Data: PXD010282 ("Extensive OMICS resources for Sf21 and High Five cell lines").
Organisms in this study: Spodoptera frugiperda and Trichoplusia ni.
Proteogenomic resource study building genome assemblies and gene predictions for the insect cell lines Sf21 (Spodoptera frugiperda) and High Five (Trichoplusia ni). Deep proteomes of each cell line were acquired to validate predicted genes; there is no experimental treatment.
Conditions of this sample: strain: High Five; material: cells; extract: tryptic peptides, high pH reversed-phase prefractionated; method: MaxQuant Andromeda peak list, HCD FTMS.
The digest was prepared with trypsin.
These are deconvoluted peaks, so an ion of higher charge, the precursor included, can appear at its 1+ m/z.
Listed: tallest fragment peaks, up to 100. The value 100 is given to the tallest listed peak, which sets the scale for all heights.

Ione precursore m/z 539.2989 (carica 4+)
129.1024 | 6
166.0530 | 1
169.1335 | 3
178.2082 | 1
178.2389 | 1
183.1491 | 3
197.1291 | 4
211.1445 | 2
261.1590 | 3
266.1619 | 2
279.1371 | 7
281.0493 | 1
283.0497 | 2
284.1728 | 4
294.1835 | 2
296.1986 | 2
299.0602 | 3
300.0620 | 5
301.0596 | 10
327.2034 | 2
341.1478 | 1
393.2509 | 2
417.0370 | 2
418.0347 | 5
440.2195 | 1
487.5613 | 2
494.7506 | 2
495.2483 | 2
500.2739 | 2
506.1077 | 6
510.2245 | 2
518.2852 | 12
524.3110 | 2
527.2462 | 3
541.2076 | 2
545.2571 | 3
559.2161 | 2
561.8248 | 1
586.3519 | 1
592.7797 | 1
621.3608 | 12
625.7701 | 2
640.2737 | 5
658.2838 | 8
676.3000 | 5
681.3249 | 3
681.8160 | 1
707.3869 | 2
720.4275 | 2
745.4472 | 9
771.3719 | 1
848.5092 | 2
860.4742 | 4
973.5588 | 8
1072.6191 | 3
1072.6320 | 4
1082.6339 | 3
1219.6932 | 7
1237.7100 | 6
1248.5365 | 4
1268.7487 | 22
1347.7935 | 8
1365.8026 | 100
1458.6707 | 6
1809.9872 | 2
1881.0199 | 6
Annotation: 284.17 (y_2 +HK), 518.29 (y_4 +PH), 745.45 (y_6 +VK), 860.47 (y_7 +D), 973.56 (y_8 +L), 1072.63 (y_9 +V), 586.35 (y_10 2+ +V), 1268.75 (y_11 +P), 1365.80 (y_12 +P), 545.26 (b_5), 676.30 (b_6 +M), 129.10 (y_1-H2O), 266.16 (y_2-H2O), 500.27 (y_4-H2O), 1347.79 (y_12-H2O), 341.15 (b_3-H2O), 440.22 (b_4-H2O), 527.25 (b_5-H2O), 658.28 (b_6-H2O), 771.37 (b_7-H2O), 169.13 (internal-PV-CO), 183.15 (internal-IP-CO), 197.13 (internal-PV), 211.14 (internal-IP), 294.18 (internal-PPV), 296.20 (internal-PVV), 393.25 (internal-PPVV), 524.31 (internal-PVVLD), 621.36 (internal-PPVVLD)
Candidate: QETVSMIPPVVLDVKPHHK (confident, 99%)
Chemical formula: C97H160N26O27S; Monoisotopic mass: 2153.1667 Da; Precursor mass error: -0.1 ppm; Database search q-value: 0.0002; Source protein: tRNA (cytosine(34)-C(5))-methyltransferase (LOC113494141, A0A7E5VIP3); Observed mass: 2153.166 Da